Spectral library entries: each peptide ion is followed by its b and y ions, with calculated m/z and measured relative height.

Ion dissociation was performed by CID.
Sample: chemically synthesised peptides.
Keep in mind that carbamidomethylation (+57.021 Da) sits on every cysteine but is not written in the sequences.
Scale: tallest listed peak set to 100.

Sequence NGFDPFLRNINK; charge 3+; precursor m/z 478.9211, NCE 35
501.298;100.0 (y(8)++)
632.346;43.5 (y(10)++)
558.812;42.6 (y(9)++)
660.857;29.4 (y(11)++)
319.140;8.3 (b(3))
434.167;7.5 (b(4))
172.072;3.2 (b(2))
322.696;2.3 (y(5)++)
452.772;1.8 (y(7)++)
379.238;1.5 (y(6)++)
374.240;1.3 (y(3))
488.283;1.2 (y(4))
261.156;1.1 (y(2))
587.804;0.8 (b(10)++)
644.384;0.7 (y(5))
644.825;0.7 (b(11)++)
147.113;0.4 (y(1))
757.468;0.1 (y(6))
791.372;0.1 (b(7))
474.240;0.1 (b(8)++)

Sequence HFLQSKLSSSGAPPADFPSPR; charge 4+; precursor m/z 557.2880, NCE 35
812.410;100.0 (b(16)++)
492.251;97.7 (y(9)++)
456.257;69.8 (y(4))
623.316;56.9 (b(18)+++)
622.325;55.5 (b(12)++)
886.442;35.9 (y(8))
447.570;32.1 (b(13)+++)
590.965;29.5 (b(17)+++)
514.780;23.6 (b(9)++)
613.309;21.7 (b(5))
541.942;20.4 (b(16)+++)
567.625;18.3 (y(17)+++)
503.600;17.6 (b(15)+++)
479.921;15.3 (b(14)+++)
754.896;15.0 (b(15)++)
718.352;14.4 (y(6))
228.632;14.4 (y(4)++)
359.204;13.3 (y(3))
359.680;13.3 (y(6)++)
684.678;10.5 (b(20)+++)
603.325;9.8 (y(5))
526.277;9.6 (b(4))
302.166;9.4 (y(5)++)
586.807;9.2 (b(11)++)
527.769;6.3 (y(10)++)
471.264;5.5 (b(8)++)
686.828;5.2 (y(14)++)
652.327;5.0 (b(19)+++)
697.029;4.6 (y(20)+++)
610.311;4.6 (y(18)+++)
443.725;4.6 (y(8)++)
719.378;3.9 (b(14)++)
415.219;3.2 (b(12)+++)
741.404;3.2 (b(6))
743.370;3.0 (y(15)++)
371.206;2.8 (b(6)++)
272.172;2.4 (y(2))
789.389;2.3 (y(7))
983.495;2.0 (y(9))
398.219;1.9 (b(3))
285.135;1.8 (b(2))
285.501;1.8 (b(7)+++)
599.796;1.7 (y(12)++)
850.934;1.5 (y(17)++)
914.963;1.5 (y(18)++)
175.119;1.3 (y(1))
343.522;1.3 (b(9)+++)
854.488;1.2 (b(7))
643.312;1.2 (y(13)++)
395.198;1.2 (y(7)++)
807.418;1.1 (y(16)++)
1028.552;1.1 (b(9))
307.158;0.9 (b(5)++)
1243.643;0.9 (b(12))
314.512;0.8 (b(8)+++)
391.540;0.5 (b(11)+++)
934.471;0.4 (b(18)++)
556.280;0.3 (y(11)++)
977.987;0.3 (b(19)++)
1111.553;0.3 (y(11))
558.296;0.3 (b(10)++)
180.106;0.2 (y(3)++)
1026.513;0.2 (b(20)++)
1045.039;0.2 (y(20)++)
941.520;0.1 (b(8))
971.505;0.1 (y(19)++)

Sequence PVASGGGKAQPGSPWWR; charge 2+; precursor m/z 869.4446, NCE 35
885.437;100.0 (y(7))
853.453;56.1 (b(10))
1084.532;35.3 (y(9))
771.384;27.0 (y(15)++)
644.330;25.6 (y(4))
1013.495;20.3 (y(8))
654.357;14.5 (b(8))
1094.559;13.8 (b(13))
725.394;12.5 (b(9))
735.865;8.8 (y(14)++)
820.918;7.2 (y(16)++)
1383.692;6.3 (y(13))
1326.670;5.5 (y(12))
731.362;5.1 (y(5))
788.384;4.9 (y(6))
1269.649;4.5 (y(11))
1470.724;4.5 (y(14))
1563.770;4.0 (b(16))
1212.627;3.7 (y(10))
1007.527;3.5 (b(12))
1541.761;3.2 (y(15))
692.349;3.2 (y(13)++)
950.505;2.2 (b(11))
1377.691;1.8 (b(15))
782.389;1.7 (b(16)++)
663.839;1.6 (y(12)++)
355.198;1.4 (b(4))
547.278;1.4 (y(3))
526.262;1.3 (b(7))
361.198;1.3 (y(2))
469.241;1.1 (b(6))
689.349;1.1 (b(15)++)
412.219;1.0 (b(5))
1191.612;1.0 (b(14))
268.166;1.0 (b(3))
606.817;1.0 (y(10)++)
635.328;0.8 (y(11)++)
596.309;0.7 (b(14)++)
363.201;0.7 (b(9)++)
475.756;0.4 (b(11)++)
507.251;0.3 (y(8)++)
504.267;0.2 (b(12)++)
427.230;0.2 (b(10)++)
1640.829;0.1 (y(16))